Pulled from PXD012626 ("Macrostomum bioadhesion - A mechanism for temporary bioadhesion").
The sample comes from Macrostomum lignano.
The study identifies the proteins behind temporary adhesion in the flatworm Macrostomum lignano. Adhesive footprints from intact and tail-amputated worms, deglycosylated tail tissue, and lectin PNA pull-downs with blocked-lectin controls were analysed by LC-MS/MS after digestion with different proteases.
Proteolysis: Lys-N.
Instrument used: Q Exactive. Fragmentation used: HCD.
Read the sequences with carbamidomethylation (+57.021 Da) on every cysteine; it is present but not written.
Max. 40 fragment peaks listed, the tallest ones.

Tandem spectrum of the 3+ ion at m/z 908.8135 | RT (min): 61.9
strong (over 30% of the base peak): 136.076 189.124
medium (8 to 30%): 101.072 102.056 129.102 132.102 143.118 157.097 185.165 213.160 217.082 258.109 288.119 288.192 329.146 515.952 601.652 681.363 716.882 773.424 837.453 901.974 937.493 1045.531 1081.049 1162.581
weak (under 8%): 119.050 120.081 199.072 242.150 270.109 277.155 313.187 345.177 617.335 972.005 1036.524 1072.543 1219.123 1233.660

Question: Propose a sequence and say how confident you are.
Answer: {"KTDLRFQSSAVQALQEASEAYLVGL": "99%"}

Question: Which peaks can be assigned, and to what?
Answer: 136.076 -> immonium Y, 189.124 -> y2, 1081.049 -> b20^2, 132.102 -> y1, 716.882 -> b13^2, 773.424 -> b14^2, 288.192 -> y3, 157.097 -> int VG, 837.453 -> b15^2, 1162.581 -> b21^2, 185.165 -> int LV-CO, 129.102 -> int VG-CO, 258.109 -> int QE, 937.493 -> b17^2, 901.974 -> b16^2, 288.119 -> int EAS, 1045.531 -> b19^2, 213.160 -> int LV, 102.056 -> immonium E, 681.363 -> b12^2, 329.146 -> int QEA, 101.072 -> immonium Q, 217.082 -> int TD, 199.072 -> int TD-H2O, 270.109 -> int EAS-H2O, 120.081 -> immonium F, 1072.543 -> b20-NH3^2, 617.335 -> b11^2, 277.155 -> int YL, 345.177 -> b3, 972.005 -> b18-H2O^2, 313.187 -> int QAL, 242.150 -> int LQ, 1219.123 -> b22^2, 1233.660 -> b11, 1036.524 -> b19-H2O^2

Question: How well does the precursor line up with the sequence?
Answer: Error in ppm: +2.1 (calculated m/z 908.8116).

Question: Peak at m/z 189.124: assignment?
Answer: m/z 189.124 = y2; the last 2 residues (GL), charge 1+.